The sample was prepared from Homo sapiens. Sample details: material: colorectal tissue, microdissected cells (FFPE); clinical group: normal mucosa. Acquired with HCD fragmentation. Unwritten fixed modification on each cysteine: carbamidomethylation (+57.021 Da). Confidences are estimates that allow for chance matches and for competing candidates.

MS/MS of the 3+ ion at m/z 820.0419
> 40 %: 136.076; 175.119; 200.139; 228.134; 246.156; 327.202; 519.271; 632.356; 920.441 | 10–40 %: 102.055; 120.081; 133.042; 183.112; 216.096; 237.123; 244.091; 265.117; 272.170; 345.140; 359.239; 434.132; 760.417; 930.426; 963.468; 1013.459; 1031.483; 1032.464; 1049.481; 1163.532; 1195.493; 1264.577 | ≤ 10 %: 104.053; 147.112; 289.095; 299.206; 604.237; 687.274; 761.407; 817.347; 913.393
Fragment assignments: E immonium (102.055); C(cam) immonium (133.042); Y immonium (136.076); y1 (175.119); a2 (200.139); TN internal (216.096); b2 (228.134); TY-CO internal (237.123); NE internal (244.091); y2 (246.156); TY internal (265.117); CQ internal (289.095); a3 (299.206); b3 (327.202); TNE internal (345.140); y3 (359.239); CGTD internal (434.132); y4 (519.271); y5 (632.356); y6 (760.417); b8 (817.347); y7 (920.441); b9 (930.426); b10 (1031.483); y8-NH3 (1032.464); y8 (1049.481); y9 (1163.532); y10 (1264.577)
Leading candidate: NLVCGTDGLTYTNECQLCLAR
ID confidence: very strong
Share of listed intensity explained: 86%; Cleavages seen: 15 of 20; Order not fixed by the main ion series: N1-L2, C4-G8